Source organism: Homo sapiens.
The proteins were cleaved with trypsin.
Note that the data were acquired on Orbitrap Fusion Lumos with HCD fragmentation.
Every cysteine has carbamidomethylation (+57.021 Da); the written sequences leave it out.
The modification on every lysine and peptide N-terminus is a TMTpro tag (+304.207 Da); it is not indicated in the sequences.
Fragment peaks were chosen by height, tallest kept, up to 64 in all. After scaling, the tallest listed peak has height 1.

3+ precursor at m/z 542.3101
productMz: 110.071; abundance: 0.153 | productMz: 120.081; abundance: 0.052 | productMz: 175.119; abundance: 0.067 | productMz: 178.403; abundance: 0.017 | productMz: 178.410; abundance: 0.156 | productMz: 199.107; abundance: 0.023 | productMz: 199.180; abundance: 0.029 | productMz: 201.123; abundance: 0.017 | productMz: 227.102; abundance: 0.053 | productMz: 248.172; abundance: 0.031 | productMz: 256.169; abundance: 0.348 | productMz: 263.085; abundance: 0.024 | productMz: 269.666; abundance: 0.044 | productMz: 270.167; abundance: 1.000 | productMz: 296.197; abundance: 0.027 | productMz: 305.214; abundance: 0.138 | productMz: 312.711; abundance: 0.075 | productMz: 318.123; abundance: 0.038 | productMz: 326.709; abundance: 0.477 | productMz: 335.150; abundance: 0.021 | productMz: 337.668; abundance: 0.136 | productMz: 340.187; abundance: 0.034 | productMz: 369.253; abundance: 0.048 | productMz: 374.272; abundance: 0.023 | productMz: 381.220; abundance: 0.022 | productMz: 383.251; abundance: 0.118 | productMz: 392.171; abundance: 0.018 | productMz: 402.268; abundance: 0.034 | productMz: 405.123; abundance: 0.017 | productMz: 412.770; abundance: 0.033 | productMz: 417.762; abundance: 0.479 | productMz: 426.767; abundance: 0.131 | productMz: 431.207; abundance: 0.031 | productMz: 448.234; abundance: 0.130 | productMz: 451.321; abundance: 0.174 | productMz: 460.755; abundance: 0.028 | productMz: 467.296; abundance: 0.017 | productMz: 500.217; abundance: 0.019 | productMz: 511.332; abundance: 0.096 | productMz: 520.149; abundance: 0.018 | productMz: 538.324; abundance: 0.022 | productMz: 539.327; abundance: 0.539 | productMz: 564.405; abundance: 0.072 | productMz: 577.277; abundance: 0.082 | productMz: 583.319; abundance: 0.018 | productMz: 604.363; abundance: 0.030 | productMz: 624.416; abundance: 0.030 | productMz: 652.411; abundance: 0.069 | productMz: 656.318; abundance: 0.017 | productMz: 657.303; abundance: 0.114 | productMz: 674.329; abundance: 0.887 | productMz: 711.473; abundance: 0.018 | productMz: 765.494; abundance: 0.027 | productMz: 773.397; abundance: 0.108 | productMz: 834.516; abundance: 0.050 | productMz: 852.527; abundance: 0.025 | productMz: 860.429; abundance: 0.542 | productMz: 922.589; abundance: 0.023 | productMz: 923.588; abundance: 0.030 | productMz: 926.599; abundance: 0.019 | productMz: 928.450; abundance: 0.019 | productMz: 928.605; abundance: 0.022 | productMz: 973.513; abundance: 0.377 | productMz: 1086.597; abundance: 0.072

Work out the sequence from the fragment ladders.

Given a precursor m/z of 542.3101 and a charge of 3+, the neutral mass equals 1623.908 Da.

y series (read from the C-terminus; start 19.018, water plus a proton):
y1 175.119: +156.101 = R
y2 335.150: +160.031 = C(+57.02)
y3 448.234: +113.084 = L/I
y4 577.277: +129.043 = E
y5 674.329: +97.052 = P
y6 773.397: +99.068 = V
y7 860.429: +87.032 = S
y8 973.513: +113.084 = L/I
y9 1086.597: +113.084 = L/I
End of the y ladder to MH+: 538.32 = tentatively A + Y, or F + S, or H + P, after taking off the terminal +304.21, order unknown

b-ion ladder, read starting at the N-terminus, from a single proton (1.007):
b1 402.268: +401.261 = P with the terminal +304.21
b2 539.327: +137.059 = H
b3 652.411: +113.084 = L/I
b4 765.494: +113.083 = L/I
b5 852.527: +87.033 = S

The peptide that matches is PHLLSVPELCR, with a calculated mass of 1623.909 Da. Telling L from I takes more than these masses.

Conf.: 0.99
Peak annotations: 110.071 is Imm-H; 175.119 is y1; 199.107 is internal PE-CO; 201.123 is internal LS; 227.102 is internal PE; 270.167 is b2++; 305.214 is intact tag; 318.123 is y2-NH3; 326.709 is b3++; 335.150 is y2; 337.668 is y5++; 340.187 is internal PEL; 374.272 is a1; 383.251 is b4++; 402.268 is b1; 417.762 is b5-H2O++; 426.767 is b5++; 431.207 is y3-NH3; 448.234 is y3; 467.296 is b6-H2O++; 500.217 is internal PELC; 511.332 is a2; 539.327 is b2; 577.277 is y4; 624.416 is a3; 652.411 is b3; 656.318 is y5-H2O; 657.303 is y5-NH3; 674.329 is y5; 765.494 is b4; 773.397 is y6; 834.516 is b5-H2O; 852.527 is b5; 860.429 is y7; 973.513 is y8; 1086.597 is y9